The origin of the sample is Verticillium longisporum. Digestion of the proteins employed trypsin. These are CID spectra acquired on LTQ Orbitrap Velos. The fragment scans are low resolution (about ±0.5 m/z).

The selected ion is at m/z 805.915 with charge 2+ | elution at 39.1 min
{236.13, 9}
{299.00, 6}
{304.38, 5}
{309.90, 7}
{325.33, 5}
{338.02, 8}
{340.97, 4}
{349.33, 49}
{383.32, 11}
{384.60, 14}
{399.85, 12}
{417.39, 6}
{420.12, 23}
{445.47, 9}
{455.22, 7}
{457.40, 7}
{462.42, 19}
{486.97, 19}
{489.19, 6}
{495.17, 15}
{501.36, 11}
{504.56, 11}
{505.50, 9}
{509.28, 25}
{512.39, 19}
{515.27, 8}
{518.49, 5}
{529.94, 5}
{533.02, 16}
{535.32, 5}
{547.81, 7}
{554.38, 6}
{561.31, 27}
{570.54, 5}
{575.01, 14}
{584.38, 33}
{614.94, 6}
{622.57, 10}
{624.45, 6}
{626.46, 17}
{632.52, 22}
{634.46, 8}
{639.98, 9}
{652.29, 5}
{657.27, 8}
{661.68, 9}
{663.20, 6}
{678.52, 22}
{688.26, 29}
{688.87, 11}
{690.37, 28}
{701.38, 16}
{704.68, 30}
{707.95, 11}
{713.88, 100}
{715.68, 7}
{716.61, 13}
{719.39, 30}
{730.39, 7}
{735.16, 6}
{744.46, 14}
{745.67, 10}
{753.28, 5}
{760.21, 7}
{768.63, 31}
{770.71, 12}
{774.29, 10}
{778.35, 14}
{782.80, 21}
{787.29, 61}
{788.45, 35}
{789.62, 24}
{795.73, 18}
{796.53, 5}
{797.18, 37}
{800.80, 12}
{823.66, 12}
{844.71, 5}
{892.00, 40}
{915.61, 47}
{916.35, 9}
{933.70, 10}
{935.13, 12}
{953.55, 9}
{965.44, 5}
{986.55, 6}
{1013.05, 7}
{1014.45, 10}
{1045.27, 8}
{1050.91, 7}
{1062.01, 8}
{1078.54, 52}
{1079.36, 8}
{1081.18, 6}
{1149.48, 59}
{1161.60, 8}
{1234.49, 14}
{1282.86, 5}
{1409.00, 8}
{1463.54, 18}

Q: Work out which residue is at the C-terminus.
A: R, that is, arginine.

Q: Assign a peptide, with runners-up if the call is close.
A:
1. AISGGM(ox)YPVSAVLSSR - firm

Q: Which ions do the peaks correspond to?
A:
713.88 y14++
1149.48 b12
1078.54 y10
349.33 y3
915.61 y9
797.18 p-H2O++
719.39 y7
561.31 y5
632.52 y6
462.42 y4
701.38 y7-H2O
533.02 b6
770.71 y15++
515.27 b6-H2O
1079.36 y10 M+1

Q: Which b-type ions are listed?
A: b6 and b12.